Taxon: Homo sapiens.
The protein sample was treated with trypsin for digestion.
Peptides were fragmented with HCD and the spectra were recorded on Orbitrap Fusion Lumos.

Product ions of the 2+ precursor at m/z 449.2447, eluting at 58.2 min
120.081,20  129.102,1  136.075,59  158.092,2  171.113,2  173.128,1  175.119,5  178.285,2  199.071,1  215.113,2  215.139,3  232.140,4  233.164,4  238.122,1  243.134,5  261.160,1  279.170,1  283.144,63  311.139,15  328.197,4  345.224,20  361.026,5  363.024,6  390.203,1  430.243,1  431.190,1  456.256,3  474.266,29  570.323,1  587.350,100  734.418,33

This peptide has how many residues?
7 residues in total.

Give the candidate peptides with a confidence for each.
YFLELGR 0.99

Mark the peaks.
y5 = 587.350; a2 = 283.144; imm Y = 136.075; y6 = 734.418; y4 = 474.266; imm F = 120.081; y3 = 345.224; b2 = 311.139; y1 = 175.119; int(LE) = 243.134; y3-NH3 = 328.197; y2 = 232.140; int(FL-CO) = 233.164; y4-H2O = 456.256; int(LE-CO) = 215.139; y2-NH3 = 215.113; y1-NH3 = 158.092; int(LG) = 171.113; int(FL) = 261.160; y5-NH3 = 570.323; int(FLE) = 390.203

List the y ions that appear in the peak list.
y1, y2, y3, y4, y5 and y6.